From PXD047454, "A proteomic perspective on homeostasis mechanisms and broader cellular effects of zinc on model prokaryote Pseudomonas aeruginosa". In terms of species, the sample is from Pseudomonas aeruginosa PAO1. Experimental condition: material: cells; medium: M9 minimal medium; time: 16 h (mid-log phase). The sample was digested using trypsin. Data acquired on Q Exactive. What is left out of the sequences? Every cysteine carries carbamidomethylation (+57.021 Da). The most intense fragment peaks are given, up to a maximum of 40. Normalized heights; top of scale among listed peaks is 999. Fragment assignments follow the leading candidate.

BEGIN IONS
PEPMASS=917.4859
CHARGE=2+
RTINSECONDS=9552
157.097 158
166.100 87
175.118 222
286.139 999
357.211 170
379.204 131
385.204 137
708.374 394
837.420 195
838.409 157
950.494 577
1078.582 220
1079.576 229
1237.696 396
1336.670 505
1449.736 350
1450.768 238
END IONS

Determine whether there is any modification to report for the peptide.
No, none.

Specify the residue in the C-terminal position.
Arginine [R].

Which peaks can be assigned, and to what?
* 157.097 = b2
* 175.118 = y1
* 286.139 = b3
* 357.211 = a4
* 379.204 = y3
* 385.204 = b4
* 708.374 = y6
* 837.420 = y7
* 950.494 = y8
* 1078.582 = y9
* 1079.576 = y9 M+1
* 1336.670 = y11
* 1449.736 = y12

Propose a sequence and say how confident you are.
VGEVIEEKIESIEFGR [0.99]

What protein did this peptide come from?
Transcription termination/antitermination protein NusA (nusA, Q9HV54), residues 91 to 106.

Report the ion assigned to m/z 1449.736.
m/z: 1449.736 | Ion: y12 | Description: the last 12 residues (IEEKIESIEFGR), charge 1+

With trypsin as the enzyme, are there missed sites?
Missed after K8; count 1.